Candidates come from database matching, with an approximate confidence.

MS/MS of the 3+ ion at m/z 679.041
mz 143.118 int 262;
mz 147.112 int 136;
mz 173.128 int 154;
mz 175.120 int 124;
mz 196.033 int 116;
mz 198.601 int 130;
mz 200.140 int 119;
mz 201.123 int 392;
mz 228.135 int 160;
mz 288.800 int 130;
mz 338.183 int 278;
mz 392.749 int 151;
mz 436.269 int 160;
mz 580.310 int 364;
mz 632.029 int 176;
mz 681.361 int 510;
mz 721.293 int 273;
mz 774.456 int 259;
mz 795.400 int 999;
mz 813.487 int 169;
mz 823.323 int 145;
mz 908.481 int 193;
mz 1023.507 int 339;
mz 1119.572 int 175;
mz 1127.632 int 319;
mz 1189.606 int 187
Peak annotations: y1+ 175.120, y2+ 338.183, y4+ 580.310, y5+ 681.361, y6+ 795.400, y7+ 908.481, y8+ 1023.507, b10+ 1127.632, y9-NH3+ 1119.572, int. LS-CO 173.128, int. LN-CO 200.140, int. LS 201.123, int. LN 228.135
Proposed sequence: KVDKDILSLDLNTLEYR [90%]
Calculated monoisotopic mass: 2034.0997 Da | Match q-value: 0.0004 | Neutral mass: 2034.101 Da | Stretches of unproven order: K1-L9, L14-E15

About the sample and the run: The sample comes from Flavobacterium johnsoniae. Experimental condition: strain: CJ1827 (streptomycin-resistant derivative of ATCC 17061); material: cell lysate; medium: Casitone Yeast Extract (CYE); extract: anti-GFP co-immunoprecipitation after DSSO cross-linking. The proteins had been digested by trypsin. The instrument used was Q Exactive Plus. Fragment peaks have been charge-reduced to 1+ wherever their charge could be determined.